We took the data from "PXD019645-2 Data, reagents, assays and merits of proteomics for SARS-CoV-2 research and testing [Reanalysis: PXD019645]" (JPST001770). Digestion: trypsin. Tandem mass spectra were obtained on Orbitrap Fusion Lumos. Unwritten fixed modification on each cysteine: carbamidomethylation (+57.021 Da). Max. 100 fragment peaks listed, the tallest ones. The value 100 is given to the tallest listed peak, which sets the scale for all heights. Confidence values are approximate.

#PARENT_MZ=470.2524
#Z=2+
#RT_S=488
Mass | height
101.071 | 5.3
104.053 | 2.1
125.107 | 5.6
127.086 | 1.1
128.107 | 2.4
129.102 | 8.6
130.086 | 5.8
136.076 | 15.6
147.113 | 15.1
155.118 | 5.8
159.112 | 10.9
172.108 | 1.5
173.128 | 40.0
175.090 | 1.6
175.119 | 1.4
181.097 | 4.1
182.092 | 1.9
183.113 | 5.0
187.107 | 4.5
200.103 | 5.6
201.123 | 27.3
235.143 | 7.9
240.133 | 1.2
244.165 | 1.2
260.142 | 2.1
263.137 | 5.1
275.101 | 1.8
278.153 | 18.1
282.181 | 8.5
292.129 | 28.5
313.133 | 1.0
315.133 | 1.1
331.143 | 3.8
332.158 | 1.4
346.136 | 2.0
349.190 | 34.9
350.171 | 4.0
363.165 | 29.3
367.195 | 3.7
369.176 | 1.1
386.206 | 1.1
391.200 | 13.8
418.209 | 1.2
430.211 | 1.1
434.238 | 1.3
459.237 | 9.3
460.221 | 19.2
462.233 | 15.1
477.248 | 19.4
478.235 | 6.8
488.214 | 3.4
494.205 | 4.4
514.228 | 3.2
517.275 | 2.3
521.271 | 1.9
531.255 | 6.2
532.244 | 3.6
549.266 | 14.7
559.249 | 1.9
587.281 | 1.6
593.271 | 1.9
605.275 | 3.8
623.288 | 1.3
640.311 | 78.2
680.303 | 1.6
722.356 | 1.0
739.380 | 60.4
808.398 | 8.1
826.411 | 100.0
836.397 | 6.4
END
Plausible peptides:
* LSVYQAMK: 99%
Molecular formula: C42H70N10O12S
Calculated mass: 938.4895 Da
Bond coverage: 7 of 7
Labelled peaks: y1 = 147.113, y2 = 278.153, y3 = 349.190, y4 = 477.248, y5 = 640.311, y6 = 739.380, y7 = 826.411, b2 = 201.123, y1-H2O = 129.102, y1-NH3 = 130.086, y2-H2O = 260.142, y4-H2O = 459.237, y4-NH3 = 460.221, y5-NH3 = 623.288, y6-NH3 = 722.356, y7-H2O = 808.398, b2-H2O = 183.113, b3-H2O = 282.181, a2 = 173.128, internal SV-CO = 159.112, internal QA-CO = 172.108, internal SV = 187.107, internal QA = 200.103, internal VY-CO = 235.143, internal VY = 263.137, internal YQ = 292.129, internal QAM = 331.143, internal SVY-H2O = 332.158, internal SVY = 350.171, internal YQA = 363.165, internal VYQ = 391.200, internal VYQA = 462.233, internal YQAM = 494.205, immonium Q = 101.071, immonium M = 104.053, immonium Y = 136.076